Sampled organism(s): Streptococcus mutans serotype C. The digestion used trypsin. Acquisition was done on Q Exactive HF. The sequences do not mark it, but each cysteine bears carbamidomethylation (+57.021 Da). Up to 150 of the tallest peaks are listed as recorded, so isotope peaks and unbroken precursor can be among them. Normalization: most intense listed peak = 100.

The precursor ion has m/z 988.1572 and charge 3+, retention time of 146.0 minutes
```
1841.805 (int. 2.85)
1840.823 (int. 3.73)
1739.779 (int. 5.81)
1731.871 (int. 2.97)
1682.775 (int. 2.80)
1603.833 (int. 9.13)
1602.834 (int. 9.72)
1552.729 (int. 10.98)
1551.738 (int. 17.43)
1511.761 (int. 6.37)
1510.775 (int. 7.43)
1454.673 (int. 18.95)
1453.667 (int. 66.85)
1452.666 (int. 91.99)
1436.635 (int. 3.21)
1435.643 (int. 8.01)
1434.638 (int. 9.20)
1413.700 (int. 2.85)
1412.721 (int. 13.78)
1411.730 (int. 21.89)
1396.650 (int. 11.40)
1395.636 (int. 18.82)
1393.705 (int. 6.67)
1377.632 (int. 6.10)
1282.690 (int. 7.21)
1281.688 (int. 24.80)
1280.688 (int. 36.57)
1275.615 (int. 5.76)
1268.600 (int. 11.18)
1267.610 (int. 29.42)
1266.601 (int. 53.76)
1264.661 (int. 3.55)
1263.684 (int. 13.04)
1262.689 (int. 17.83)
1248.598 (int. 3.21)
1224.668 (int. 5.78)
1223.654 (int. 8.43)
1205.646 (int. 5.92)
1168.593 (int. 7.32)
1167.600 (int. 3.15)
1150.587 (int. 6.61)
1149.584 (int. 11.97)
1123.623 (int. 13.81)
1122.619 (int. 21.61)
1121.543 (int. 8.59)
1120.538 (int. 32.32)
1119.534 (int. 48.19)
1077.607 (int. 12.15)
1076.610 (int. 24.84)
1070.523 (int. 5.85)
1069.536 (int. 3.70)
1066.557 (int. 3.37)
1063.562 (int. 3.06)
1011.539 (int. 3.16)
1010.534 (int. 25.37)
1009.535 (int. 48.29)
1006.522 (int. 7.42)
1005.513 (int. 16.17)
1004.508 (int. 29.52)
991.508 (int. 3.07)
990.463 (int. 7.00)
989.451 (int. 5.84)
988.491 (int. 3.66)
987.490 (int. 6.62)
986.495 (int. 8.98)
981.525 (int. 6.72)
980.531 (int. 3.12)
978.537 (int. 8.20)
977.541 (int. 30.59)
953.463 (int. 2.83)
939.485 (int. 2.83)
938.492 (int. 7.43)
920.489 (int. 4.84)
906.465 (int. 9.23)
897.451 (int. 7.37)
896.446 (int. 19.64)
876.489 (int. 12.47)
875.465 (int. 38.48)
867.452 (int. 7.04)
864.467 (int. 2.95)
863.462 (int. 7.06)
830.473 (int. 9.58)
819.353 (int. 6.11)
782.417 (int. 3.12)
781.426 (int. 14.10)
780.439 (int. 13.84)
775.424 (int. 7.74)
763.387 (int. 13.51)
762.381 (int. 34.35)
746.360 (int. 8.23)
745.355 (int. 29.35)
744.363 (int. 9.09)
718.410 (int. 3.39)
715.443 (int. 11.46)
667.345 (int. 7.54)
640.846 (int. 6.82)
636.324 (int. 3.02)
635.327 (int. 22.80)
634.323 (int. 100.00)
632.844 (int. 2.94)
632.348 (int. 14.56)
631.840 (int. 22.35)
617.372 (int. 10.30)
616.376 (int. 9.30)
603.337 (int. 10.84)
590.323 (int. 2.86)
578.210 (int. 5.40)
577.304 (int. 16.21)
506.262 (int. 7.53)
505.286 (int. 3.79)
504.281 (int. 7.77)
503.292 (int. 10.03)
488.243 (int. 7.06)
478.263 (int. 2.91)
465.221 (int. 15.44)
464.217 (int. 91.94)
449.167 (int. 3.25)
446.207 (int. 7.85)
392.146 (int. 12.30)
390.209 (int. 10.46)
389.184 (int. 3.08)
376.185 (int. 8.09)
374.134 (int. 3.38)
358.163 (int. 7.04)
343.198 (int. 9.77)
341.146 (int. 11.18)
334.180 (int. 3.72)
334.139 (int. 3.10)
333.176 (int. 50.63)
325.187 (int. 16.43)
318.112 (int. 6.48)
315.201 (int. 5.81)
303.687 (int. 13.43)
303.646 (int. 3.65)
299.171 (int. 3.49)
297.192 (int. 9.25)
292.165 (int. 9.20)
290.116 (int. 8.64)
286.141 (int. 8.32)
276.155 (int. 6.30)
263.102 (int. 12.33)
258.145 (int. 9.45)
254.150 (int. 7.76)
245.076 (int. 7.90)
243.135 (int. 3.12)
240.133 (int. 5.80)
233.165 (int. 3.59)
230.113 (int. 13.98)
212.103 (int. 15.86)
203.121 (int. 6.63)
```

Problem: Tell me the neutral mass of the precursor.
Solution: (m/z − 1.00728) × 3 = 2961.450 Da.

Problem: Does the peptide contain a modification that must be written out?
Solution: No, nothing to report.

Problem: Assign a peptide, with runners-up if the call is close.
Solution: AASIYKFDLLTGMVGEFDELQGIMGEK, probability 0.99

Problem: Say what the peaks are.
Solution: b3-H2O at 212.103, b3 at 230.113, EL internal at 243.135, DE internal at 245.076, y2-H2O at 258.145, FD internal at 263.102, y2 at 276.155, VGE internal at 286.141, TGM internal at 290.116, YK internal at 292.165, LQG internal at 299.171, a4 at 315.201, MGE internal at 318.112, b4-H2O at 325.187, y3 at 333.176, GEF internal at 334.139, y3 iso1 at 334.180, b4 at 343.198, DEL internal at 358.163, EFD-H2O internal at 374.134, TGMV internal at 389.184, EFD internal at 392.146, y4-H2O at 446.207, GEFD internal at 449.167, y4 at 464.217, y4 iso1 at 465.221, a5 at 478.263, KFDL internal at 504.281, KFDL internal iso1 at 505.286, b5 at 506.262, y5 at 577.304, b11-H2O^2 at 603.337, b12-H2O^2 at 631.840, b12-H2O^2 iso1 at 632.348, b12-H2O^2 iso2 at 632.844, y6 at 634.323, y6 iso1 at 635.327, b12^2 at 640.846, y7-H2O at 744.363, y7-NH3 at 745.355, y7-NH3 iso1 at 746.360, y7 at 762.381, y7 iso1 at 763.387, b7 at 781.426, y8 at 875.465, b8 at 896.446, b8 iso1 at 897.451, y9-H2O at 986.495, y9-H2O iso1 at 987.490, y9-H2O iso2 at 988.491, y9 at 1004.508, y9 iso1 at 1005.513, y9 iso2 at 1006.522, b9 at 1009.535, b9 iso1 at 1010.534, b9 iso2 at 1011.539, y10 at 1119.534, y10 iso1 at 1120.538, y10 iso2 at 1121.543, b10 at 1122.619, b10 iso1 at 1123.623, b11-H2O at 1205.646, y11-H2O at 1248.598, y11 at 1266.601, y11 iso1 at 1267.610, b12 at 1280.688, b12 iso1 at 1281.688, b12 iso2 at 1282.690, y12-H2O at 1377.632, b13-H2O at 1393.705, y12 at 1395.636, y12 iso1 at 1396.650, b13 at 1411.730, y13 at 1452.666, y13 iso1 at 1453.667, y13 iso2 at 1454.673, y14 at 1551.738, y14 iso1 at 1552.729, y15 at 1682.775
Likely co-fragmented peptide: LFDQTGKEAGEVTLNDAIFGIEPNESVVFDVIISQR, charge 4, m/z 988.50; its peaks: b3 at 376.185, y3 at 390.209, y4 at 503.292, y5 at 616.376, y6 at 715.443, y7 at 830.473, y8 at 977.541, y9 at 1076.610, b12 at 1275.615